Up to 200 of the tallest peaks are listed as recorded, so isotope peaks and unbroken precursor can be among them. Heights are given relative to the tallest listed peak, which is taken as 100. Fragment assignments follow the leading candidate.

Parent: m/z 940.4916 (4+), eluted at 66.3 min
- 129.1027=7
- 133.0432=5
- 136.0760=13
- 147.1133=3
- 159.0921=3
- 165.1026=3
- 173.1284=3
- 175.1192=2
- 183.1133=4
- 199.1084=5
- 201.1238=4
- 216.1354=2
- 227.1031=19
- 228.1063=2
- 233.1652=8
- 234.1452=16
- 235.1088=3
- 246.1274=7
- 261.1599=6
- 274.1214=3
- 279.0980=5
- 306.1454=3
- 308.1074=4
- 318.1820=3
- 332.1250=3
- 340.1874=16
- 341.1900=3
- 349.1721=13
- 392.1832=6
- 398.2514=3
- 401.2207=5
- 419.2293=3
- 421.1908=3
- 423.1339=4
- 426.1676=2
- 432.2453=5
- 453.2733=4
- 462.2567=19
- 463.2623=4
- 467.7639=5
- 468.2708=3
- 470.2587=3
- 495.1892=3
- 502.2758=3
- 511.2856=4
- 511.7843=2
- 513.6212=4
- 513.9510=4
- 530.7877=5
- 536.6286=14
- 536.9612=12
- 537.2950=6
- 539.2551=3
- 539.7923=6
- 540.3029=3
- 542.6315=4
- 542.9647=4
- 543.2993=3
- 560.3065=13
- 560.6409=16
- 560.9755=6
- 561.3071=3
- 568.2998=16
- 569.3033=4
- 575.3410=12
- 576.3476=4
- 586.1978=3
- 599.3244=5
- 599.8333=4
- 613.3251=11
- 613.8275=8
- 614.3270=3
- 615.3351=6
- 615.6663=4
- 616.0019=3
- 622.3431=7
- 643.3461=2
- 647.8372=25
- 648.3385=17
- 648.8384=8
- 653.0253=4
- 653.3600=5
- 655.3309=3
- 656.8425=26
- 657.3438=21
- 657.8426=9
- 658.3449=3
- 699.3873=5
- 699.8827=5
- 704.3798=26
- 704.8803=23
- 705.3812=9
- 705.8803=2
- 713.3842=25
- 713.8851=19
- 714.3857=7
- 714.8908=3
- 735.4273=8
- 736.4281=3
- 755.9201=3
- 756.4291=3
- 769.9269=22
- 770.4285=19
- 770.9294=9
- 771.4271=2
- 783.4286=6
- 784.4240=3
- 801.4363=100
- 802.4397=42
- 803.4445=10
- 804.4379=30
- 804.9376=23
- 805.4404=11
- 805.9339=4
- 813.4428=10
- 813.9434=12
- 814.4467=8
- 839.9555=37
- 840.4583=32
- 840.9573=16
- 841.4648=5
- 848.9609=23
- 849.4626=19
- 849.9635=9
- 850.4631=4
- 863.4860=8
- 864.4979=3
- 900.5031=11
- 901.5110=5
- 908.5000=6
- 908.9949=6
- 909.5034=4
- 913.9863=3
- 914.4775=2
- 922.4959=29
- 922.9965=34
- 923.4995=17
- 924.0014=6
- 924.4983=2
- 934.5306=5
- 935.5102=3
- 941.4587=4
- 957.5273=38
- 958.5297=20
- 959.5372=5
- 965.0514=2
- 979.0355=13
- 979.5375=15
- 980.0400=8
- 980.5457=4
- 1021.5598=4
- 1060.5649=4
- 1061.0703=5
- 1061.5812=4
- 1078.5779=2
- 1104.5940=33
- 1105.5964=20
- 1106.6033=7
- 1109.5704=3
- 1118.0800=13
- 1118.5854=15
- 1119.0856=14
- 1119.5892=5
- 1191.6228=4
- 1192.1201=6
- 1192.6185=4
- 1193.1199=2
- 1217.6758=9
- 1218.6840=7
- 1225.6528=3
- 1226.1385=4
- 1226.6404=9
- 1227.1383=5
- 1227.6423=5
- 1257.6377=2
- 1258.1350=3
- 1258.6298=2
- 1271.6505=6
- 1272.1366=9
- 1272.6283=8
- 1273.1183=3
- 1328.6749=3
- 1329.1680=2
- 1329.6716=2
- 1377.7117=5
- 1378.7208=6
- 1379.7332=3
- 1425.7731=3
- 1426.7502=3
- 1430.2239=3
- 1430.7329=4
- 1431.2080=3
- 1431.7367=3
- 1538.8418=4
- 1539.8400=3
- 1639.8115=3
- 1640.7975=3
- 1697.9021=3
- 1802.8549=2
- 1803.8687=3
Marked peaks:
ion	m/z
y1-H2O	129.1027
C(cam) immonium	133.0432
Y immonium	136.0760
y1	147.1133
int. LS-CO	173.1284
int. LS-H2O	183.1133
int. PE-CO	199.1084
int. LS	201.1238
y2-H2O	216.1354
int. PE	227.1031
int. PE isotope	228.1063
int. FI-CO	233.1652
y2	234.1452
int. FS	235.1088
int. C[Carbamidomethyl]I-CO	246.1274
int. FI	261.1599
int. C[Carbamidomethyl]I	274.1214
int. YD	279.0980
int. SAF	306.1454
int. FC[Carbamidomethyl]	308.1074
int. IFG	318.1820
int. PEI	340.1874
int. PEI isotope	341.1900
y3	349.1721
int. IYD	392.1832
b3	398.2514
y7++	401.2207
int. LSAF	419.2293
int. FC[Carbamidomethyl]I	421.1908
int. DFC[Carbamidomethyl]	423.1339
int. YDF	426.1676
b7++	432.2453
int. PEIL	453.2733
y4	462.2567
y4 isotope	463.2623
b8++	467.7639
y9-H2O++	470.2587
b9-H2O++	502.2758
b9++	511.2856
b9++ isotope	511.7843
b14+++	513.6212
b14+++ isotope	513.9510
b10-H2O++	530.7877
int. FIYD	539.2551
b10++	539.7923
b15+++	542.6315
b15+++ isotope	542.9647
b15+++ 2nd isotope	543.2993
int. PEILN[Deamidated]	568.2998
int. PEILN[Deamidated] isotope	569.3033
y5	575.3410
y5 isotope	576.3476
int. YDFC[Carbamidomethyl]	586.1978
b11++	613.3251
b11++ isotope	613.8275
b11++ 2nd isotope	614.3270
b17+++	615.3351
b17+++ isotope	615.6663
b17+++ 2nd isotope	616.0019
b5	622.3431
b12-H2O++	647.8372
b12-H2O++ isotope	648.3385
b12-H2O++ 2nd isotope	648.8384
b18+++	653.0253
b18+++ isotope	653.3600
int. PEILN[Deamidated]S	655.3309
b12++	656.8425
b12++ isotope	657.3438
b12++ 2nd isotope	657.8426
b12++ 3rd isotope	658.3449
y6	704.3798
y6 isotope	705.3812
b13++	713.3842
b13++ isotope	713.8851
b13++ 2nd isotope	714.3857
b13++ 3rd isotope	714.8908
b6	735.4273
b6 isotope	736.4281
b14++	769.9269
b14++ isotope	770.4285
b14++ 2nd isotope	770.9294
b14++ 3rd isotope	771.4271
y7-H2O	783.4286
y7	801.4363
y7 isotope	802.4397
y7 2nd isotope	803.4445
b15-H2O++	804.4379
b15-H2O++ isotope	804.9376
b15-H2O++ 2nd isotope	805.4404
b15++	813.4428
b15++ isotope	813.9434
b15++ 2nd isotope	814.4467
b16-H2O++	839.9555
b16-H2O++ isotope	840.4583
b16-H2O++ 2nd isotope	840.9573
b16-H2O++ 3rd isotope	841.4648
b16++	848.9609
b16++ isotope	849.4626
b16++ 2nd isotope	849.9635
b16++ 3rd isotope	850.4631
b7	863.4860
y8	900.5031
y8 isotope	901.5110
b17-NH3++	913.9863
b17++	922.4959
b17++ isotope	922.9965
b17++ 2nd isotope	923.4995
b17++ 3rd isotope	924.0014
b8	934.5306
y9	957.5273
y9 isotope	958.5297
y9 2nd isotope	959.5372
b18++	979.0355
b18++ isotope	979.5375
b18++ 2nd isotope	980.0400
b18++ 3rd isotope	980.5457
b9	1021.5598
b19++	1060.5649
b19++ isotope	1061.0703
b19++ 2nd isotope	1061.5812
b10	1078.5779
y10	1104.5940
y10 isotope	1105.5964
y10 2nd isotope	1106.6033
b20-NH3++	1109.5704
b20++	1118.0800
b20++ isotope	1118.5854
b20++ 2nd isotope	1119.0856
b20++ 3rd isotope	1119.5892
b21++	1191.6228
b21++ isotope	1192.1201
b21++ 2nd isotope	1192.6185
b21++ 3rd isotope	1193.1199
y11	1217.6758
y11 isotope	1218.6840
b11	1225.6528
y12	1377.7117
y12 isotope	1378.7208
y12 2nd isotope	1379.7332
b13	1425.7731
b25++	1430.2239
b25++ isotope	1430.7329
b14	1538.8418
b14 isotope	1539.8400
y14	1639.8115
y15	1802.8549
y15 isotope	1803.8687
Best match: RQLSHLQASGFSLLSAFIYDFC[Carbamidomethyl]IFGVPEILN[Deamidated]SK [almost certain, 99%]
Calculated mass: 3757.9178 Da
Precursor mass error: +5.2 ppm
Share of listed intensity explained: 85%
Bond coverage: 29 of 32
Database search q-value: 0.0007
Protein match: Lengsin (LGSN, Q5TDP6)
Neutral mass: 3757.937 Da

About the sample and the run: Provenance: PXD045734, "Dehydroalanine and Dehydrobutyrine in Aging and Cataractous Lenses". This sample is of Homo sapiens origin. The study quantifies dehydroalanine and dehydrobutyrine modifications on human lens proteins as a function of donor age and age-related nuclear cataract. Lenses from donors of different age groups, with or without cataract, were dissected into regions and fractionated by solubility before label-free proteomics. Recorded for this sample: material: lens fiber cells; extract: urea-soluble fraction. The digesting enzyme was trypsin. Instrument used: Q Exactive. Fragmentation used: HCD.